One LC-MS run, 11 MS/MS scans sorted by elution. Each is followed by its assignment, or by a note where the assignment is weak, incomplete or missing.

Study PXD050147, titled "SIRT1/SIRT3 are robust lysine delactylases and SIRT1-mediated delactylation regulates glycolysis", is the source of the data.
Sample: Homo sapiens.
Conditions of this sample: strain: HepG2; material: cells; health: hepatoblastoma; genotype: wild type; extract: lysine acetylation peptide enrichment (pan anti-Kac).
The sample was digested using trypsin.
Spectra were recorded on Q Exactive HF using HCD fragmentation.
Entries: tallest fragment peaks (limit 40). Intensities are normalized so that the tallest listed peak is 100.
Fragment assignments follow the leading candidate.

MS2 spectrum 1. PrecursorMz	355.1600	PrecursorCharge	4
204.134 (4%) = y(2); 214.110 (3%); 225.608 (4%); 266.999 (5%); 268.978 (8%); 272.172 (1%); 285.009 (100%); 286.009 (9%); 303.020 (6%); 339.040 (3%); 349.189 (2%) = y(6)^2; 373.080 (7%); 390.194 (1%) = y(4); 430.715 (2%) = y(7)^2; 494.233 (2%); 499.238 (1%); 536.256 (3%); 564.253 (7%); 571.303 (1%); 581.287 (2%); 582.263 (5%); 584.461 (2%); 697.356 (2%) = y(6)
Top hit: DM[Oxidation]HSAYK[Acetyl]HADGK (confidence 0.90)
Formula: C59H88N18O21S
Precursor mass error: +1.2 ppm
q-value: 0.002

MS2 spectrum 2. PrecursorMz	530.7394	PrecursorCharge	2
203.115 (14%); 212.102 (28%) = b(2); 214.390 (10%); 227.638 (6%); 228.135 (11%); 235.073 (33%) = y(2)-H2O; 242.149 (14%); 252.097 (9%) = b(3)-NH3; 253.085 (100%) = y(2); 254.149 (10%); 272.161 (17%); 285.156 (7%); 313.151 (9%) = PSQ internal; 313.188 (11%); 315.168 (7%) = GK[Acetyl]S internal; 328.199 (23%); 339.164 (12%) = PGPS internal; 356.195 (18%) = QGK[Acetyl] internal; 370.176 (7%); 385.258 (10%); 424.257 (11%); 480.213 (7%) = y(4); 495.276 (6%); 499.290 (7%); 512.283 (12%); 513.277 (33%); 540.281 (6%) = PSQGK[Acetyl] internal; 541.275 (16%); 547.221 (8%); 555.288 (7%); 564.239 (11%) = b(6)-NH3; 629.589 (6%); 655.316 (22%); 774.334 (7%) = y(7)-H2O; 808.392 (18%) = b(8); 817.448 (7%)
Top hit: NPGPSQGK[Acetyl]SM[Oxidation] (confidence 0.90)
Formula: C42H69N13O17S
Precursor mass error: -1.2 ppm
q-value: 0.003

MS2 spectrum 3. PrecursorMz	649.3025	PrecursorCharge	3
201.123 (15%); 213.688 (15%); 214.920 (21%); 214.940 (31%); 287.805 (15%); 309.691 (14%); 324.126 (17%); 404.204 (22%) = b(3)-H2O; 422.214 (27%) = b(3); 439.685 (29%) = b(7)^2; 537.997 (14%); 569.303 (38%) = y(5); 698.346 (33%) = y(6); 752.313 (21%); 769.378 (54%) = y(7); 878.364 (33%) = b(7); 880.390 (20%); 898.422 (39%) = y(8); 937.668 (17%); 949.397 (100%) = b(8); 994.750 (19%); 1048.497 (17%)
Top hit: NK[Acetyl]HPDEDAVEAEGHEVK (confidence 0.75); else [Acetyl]-NKHPDEDAVEAEGHEVK (confidence 0.10)

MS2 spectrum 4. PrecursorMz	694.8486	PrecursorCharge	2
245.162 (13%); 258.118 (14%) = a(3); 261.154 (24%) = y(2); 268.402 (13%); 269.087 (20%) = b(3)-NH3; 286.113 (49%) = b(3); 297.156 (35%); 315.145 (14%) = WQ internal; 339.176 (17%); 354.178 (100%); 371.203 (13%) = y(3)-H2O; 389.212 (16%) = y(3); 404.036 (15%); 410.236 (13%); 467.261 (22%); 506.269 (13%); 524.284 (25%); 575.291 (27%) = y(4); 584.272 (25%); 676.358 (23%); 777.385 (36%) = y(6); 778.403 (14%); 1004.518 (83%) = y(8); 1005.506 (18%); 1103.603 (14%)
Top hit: NGNVGK[Acetyl]TTWQNK (confidence 0.99)
Formula: C59H93N19O20
Precursor mass error: -1.3 ppm
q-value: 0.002

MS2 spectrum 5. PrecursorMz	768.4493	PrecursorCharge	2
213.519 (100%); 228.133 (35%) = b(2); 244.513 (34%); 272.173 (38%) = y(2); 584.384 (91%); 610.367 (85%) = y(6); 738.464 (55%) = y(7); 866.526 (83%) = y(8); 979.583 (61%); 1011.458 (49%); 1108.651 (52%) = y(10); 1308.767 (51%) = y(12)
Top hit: GK[Acetyl]SLEIQKPAVAPR (confidence 0.90)
Formula: C68H118N20O20
Precursor mass error: +0.6 ppm
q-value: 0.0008

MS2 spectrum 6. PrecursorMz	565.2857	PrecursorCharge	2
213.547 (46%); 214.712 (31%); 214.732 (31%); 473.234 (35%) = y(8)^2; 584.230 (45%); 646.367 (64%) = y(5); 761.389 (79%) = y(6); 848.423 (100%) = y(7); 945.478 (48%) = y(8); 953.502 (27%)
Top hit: [Acetyl]-AAPSDGFK[Acetyl]PR (confidence 0.90)
Formula: C50H76N14O16
Precursor mass error: +0.4 ppm
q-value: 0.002

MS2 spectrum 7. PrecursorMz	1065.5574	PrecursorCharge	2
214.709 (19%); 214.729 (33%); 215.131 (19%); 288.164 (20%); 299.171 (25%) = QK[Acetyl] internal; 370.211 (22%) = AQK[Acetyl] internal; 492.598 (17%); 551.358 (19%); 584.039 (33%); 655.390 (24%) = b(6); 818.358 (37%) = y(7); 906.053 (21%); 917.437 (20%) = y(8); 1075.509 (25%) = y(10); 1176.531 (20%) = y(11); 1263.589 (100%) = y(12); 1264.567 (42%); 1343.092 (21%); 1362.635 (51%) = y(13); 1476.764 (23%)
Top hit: AAQK[Acetyl]TLLVSTSAVDNNEAQK (confidence 0.90)
Formula: C89H152N26O34
Precursor mass error: +1.8 ppm
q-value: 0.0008

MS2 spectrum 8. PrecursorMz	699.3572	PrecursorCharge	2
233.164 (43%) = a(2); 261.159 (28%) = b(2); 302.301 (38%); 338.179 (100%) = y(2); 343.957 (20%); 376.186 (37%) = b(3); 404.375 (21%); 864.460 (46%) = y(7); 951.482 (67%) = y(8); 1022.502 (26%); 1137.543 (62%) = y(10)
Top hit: FLDASGAK[Acetyl]LDYR (confidence 0.90)
Formula: C63H96N16O20
Precursor mass error: +0.8 ppm
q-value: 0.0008

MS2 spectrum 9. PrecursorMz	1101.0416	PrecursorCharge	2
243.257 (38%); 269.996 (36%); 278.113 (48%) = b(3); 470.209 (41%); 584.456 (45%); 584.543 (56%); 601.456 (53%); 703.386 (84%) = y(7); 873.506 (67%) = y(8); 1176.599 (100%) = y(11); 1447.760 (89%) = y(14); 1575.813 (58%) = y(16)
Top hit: GYGYGQGAGTLSTDK[Acetyl]GESLGIK (confidence 0.90)
Formula: C95H149N25O35
Precursor mass error: +1.8 ppm
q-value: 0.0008

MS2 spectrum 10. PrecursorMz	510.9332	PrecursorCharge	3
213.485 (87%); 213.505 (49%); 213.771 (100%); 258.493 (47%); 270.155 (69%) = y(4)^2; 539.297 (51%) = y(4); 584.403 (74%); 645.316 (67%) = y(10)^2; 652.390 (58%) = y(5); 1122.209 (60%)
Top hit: AK[Acetyl]DNFNFLHLNR (confidence 0.90)
Formula: C69H103N21O19
Precursor mass error: +2.5 ppm
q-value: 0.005

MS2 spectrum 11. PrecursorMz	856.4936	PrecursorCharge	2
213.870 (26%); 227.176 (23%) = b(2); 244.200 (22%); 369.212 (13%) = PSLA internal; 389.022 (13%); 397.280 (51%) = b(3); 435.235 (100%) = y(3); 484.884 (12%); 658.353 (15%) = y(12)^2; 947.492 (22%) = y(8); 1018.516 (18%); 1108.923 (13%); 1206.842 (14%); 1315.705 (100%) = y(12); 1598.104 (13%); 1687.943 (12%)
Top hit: LLK[Acetyl]PSLAVNLADPYR (confidence 0.90)
Formula: C79H130N20O22
Precursor mass error: +3.4 ppm
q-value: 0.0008